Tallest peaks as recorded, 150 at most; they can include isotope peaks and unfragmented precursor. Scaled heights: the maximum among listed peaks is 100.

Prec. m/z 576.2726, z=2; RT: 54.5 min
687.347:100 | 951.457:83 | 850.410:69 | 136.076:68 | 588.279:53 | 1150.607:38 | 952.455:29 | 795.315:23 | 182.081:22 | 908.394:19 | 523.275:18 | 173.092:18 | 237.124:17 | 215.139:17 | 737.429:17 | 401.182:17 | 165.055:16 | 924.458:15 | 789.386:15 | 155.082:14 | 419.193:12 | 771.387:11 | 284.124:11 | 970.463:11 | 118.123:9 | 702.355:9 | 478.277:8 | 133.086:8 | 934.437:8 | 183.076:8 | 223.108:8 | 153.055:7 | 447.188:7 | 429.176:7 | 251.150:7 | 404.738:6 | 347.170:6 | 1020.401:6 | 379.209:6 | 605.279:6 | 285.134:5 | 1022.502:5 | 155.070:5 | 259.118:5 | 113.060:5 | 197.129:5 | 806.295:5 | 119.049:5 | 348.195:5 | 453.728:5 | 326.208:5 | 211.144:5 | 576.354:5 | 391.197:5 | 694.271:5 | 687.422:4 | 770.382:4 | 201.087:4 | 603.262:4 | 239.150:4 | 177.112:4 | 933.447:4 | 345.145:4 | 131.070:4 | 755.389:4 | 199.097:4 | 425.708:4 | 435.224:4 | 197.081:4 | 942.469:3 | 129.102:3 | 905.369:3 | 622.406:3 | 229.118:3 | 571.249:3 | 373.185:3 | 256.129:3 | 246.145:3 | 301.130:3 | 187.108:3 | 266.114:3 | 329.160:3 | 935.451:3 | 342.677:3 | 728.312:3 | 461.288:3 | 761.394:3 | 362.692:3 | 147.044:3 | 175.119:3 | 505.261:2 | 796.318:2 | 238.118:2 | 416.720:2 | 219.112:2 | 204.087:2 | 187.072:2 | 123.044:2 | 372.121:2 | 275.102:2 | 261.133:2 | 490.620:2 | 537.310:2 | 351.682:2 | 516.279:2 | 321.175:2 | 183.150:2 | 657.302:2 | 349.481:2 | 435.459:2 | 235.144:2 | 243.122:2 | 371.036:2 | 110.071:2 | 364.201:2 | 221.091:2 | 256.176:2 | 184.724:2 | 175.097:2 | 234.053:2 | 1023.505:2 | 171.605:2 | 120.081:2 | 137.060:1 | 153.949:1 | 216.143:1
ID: EATYVRSYY (confidence 99%)
PTMs: none; Theoretical neutral mass: 1150.5295 Da; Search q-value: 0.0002; Organism: Homo sapiens; Order not fixed by the main ion series: R6-S7
Peaks accounted for: 182.081 -> y1; 345.145 -> y2; 588.279 -> y4; 687.347 -> y5; 850.410 -> y6; 425.708 -> y6 2+; 951.457 -> y7; 1022.502 -> y8; 201.087 -> b2; 970.463 -> b8; 571.249 -> y4-NH3; 933.447 -> y7-H2O; 934.437 -> y7-NH3; 183.076 -> b2-H2O; 284.124 -> b3-H2O; 447.188 -> b4-H2O; 702.355 -> b6-H2O; 351.682 -> b6-H2O 2+; 789.386 -> b7-H2O; 173.092 -> a2; 942.469 -> a8; 256.176 -> int. VR; 435.224 -> int. ATYV; 136.076 -> Imm-Y; 952.455 -> y7 isotope; 1023.505 -> y8 isotope

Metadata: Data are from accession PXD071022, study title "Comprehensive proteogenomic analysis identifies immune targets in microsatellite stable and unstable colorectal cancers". Sample origin: Homo sapiens. Recorded for this sample: material: primary tumor tissue (colon); clinical group: colorectal adenocarcinoma; extract: HLA class I peptides (W6/32 immunoprecipitation). The peptides went into the measurement without being digested by a protease. Recorded on Orbitrap Ascend.